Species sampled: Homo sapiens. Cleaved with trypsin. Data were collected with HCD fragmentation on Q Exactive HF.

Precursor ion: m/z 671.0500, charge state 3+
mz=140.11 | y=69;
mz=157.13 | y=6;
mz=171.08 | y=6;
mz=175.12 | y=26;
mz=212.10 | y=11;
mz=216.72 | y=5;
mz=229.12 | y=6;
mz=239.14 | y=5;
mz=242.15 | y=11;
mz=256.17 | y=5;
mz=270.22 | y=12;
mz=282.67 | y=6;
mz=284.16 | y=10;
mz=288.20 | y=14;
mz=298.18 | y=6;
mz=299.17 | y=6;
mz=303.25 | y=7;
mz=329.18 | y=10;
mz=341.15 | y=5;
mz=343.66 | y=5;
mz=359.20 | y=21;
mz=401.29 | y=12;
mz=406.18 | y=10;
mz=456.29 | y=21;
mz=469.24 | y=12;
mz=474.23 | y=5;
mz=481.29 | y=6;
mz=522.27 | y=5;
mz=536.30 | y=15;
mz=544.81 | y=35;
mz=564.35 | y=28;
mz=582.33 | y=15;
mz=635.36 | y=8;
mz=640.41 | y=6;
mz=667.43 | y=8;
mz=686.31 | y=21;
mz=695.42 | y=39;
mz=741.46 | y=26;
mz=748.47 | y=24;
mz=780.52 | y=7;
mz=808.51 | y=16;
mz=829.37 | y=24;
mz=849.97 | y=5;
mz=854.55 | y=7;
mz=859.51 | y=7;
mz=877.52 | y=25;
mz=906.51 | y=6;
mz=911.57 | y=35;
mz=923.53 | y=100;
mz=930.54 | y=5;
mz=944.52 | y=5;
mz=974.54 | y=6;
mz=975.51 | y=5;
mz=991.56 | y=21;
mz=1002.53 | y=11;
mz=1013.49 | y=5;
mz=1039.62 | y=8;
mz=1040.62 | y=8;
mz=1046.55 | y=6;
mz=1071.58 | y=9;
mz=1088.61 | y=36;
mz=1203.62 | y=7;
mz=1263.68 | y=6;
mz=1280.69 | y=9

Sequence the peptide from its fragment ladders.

Taking the precursor at m/z 671.0500 with its charge of 3+, we get a neutral mass of 2010.128 Da.

y ladder, read from the C-terminal end, beginning with water plus a proton (19.018):
y1 175.12: +156.10 = R
y2 288.20: +113.08 = L/I
y3 401.29: +113.09 = L/I
y4 564.35: +163.06 = Y
y? 748.47: +184.12 = a gap (could be A + L/I, in either order)
y? 877.52: +129.05 = E
y? 991.56: +114.04 = N
y? 1088.61: +97.05 = P
y? 1203.62: +115.01 = D
Last y ion to whole peptide (MH+): 807.52 = a gap of unknown composition

b series | from N-terminus | start H+ (1.007):
b? 481.29: +480.28 = a gap of unknown composition
b? 582.33: +101.04 = T
b? 695.42: +113.09 = L/I
b? 808.51: +113.09 = L/I
b? 923.53: +115.02 = D
b? 1263.68: +340.15 = a gap of unknown composition

Reading, N- to C-terminus: [480.28 Da]TLLDPNE[184.12 Da]YLLR (unresolved stretches are given as masses). L stands for leucine or isoleucine, which have the same mass.

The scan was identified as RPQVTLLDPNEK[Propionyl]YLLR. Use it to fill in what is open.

- RPQV: calculated 480.281, observed 480.28
- K[Propionyl]: calculated 184.121, observed 184.12
The peptide's calculated mass is 2010.126 Da.

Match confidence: probable, 90%
Peak assignments: 175.12 y1, 288.20 y2, 401.29 y3, 564.35 y4, 748.47 y5, 877.52 y6, 991.56 y7, 1088.61 y8, 544.81 y8 2+, 1203.62 y9, 481.29 b4, 582.33 b5, 695.42 b6, 808.51 b7, 923.53 b8, 1263.68 b11, 859.51 y6-H2O, 974.54 y7-NH3, 1071.58 y8-NH3, 536.30 y8-NH3 2+, 282.67 b5-H2O 2+, 906.51 b8-NH3, 667.43 a6, 212.10 int(PN), 229.12 int(LD), 329.18 int(QVT), 341.15 int(PNE)